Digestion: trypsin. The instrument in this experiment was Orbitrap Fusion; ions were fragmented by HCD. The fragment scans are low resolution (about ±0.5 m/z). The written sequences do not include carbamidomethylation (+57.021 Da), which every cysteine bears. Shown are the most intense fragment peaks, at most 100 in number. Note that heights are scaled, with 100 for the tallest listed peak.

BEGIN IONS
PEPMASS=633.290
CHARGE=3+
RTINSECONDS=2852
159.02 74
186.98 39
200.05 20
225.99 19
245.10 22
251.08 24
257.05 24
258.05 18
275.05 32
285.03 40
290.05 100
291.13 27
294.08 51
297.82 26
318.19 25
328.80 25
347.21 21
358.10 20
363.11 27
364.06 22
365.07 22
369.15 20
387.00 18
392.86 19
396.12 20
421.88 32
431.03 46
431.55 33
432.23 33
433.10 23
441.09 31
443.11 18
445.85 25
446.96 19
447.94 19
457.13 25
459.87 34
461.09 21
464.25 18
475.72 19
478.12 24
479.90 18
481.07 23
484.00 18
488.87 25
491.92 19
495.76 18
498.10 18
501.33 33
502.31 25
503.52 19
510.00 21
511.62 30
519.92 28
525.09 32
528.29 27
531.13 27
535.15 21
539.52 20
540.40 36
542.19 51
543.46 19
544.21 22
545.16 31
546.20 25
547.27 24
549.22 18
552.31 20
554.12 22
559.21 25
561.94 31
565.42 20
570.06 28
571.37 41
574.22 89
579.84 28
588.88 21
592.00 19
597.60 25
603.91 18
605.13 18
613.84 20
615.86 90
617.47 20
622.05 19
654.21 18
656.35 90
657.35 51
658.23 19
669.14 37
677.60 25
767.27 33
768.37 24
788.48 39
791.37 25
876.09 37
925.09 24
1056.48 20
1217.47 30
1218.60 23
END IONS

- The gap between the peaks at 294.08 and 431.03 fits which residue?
  Here the gap is 136.95, a match for histidine (H) with its residue mass of 137.06.

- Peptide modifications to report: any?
  No.

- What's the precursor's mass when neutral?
  First m/z − 1.00728, then × 3: 1896.848 Da.

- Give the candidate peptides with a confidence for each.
  MWNLHCSGQQPQHFK
Posterior probability: 0.99

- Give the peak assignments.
  159.02 = imm W | 290.05 = a2 | 294.08 = y2 | 318.19 = b2 | 328.80 = y5++ | 392.86 = y6++ | 421.88 = b6++ | 431.03 = y3 | 545.16 = b4 | 559.21 = y4 | 622.05 = b10++ | 656.35 = y5 | 657.35 = y5 13C | 677.60 = y11++ | 1056.48 = y9

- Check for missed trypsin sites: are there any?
  No missed sites.

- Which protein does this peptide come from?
  Probable UDP-N-acetylglucosamine--peptide N-acetylglucosaminyltransferase SEC (SEC, Q9M8Y0), residues 951 to 965; the same sequence is also encoded elsewhere (other genes: 3).

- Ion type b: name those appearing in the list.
  b2, b4, b6 and b10.

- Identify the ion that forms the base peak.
  m/z 290.05 is assigned as a2, that is, the first 2 residues (MW), charge 1+, minus CO.